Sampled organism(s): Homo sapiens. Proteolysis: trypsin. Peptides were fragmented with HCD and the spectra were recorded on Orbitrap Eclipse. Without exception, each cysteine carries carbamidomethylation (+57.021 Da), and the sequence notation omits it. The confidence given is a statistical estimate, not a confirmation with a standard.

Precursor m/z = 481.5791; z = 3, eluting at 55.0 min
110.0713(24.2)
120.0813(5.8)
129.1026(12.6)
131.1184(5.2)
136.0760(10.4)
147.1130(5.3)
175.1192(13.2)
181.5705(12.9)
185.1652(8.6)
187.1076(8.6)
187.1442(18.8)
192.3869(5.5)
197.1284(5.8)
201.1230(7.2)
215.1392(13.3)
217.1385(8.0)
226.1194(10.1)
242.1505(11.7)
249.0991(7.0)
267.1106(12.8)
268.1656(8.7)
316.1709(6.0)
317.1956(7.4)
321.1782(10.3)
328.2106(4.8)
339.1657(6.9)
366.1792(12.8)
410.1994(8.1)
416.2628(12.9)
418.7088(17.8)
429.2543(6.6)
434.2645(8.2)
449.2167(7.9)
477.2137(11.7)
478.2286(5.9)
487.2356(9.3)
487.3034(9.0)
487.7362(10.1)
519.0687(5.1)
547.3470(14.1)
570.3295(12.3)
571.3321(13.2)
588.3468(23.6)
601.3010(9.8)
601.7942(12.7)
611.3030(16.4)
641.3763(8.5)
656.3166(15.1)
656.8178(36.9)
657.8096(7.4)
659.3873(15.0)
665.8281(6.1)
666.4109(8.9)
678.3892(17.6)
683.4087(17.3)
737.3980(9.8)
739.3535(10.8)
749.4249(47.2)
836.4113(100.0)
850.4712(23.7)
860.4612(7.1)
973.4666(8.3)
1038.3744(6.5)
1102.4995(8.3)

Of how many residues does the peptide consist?
Residues: 12.

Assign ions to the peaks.
175.1192 y1 +R; 611.3030 y5; 739.3535 y6 +Q; 836.4113 y7 +P; 418.7088 y7^2; 973.4666 y8 +H; 487.2356 y8^2; 1102.4995 y9 +E; 601.3010 y10^2 +V; 242.1505 b2 +IQ; 410.1994 y7-NH3^2; 478.2286 y8-H2O^2; 656.3166 y11-H2O^2; 656.8178 y11-NH3^2; 366.1792 internal VEH; 110.0713 immonium H; 120.0813 immonium F; 487.7362 y8^2 iso1

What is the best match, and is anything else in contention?
#1 IQVEHPQMTFGR, probability 0.99
Apparently also in the isolation window: SGKSPILVATAVAAR, 3+, precursor 480.96. Ions: 317.1956 y3; 416.2628 y4; 487.3034 y5; 570.3295 b6; 588.3468 y6; 659.3873 y7; 683.4087 b7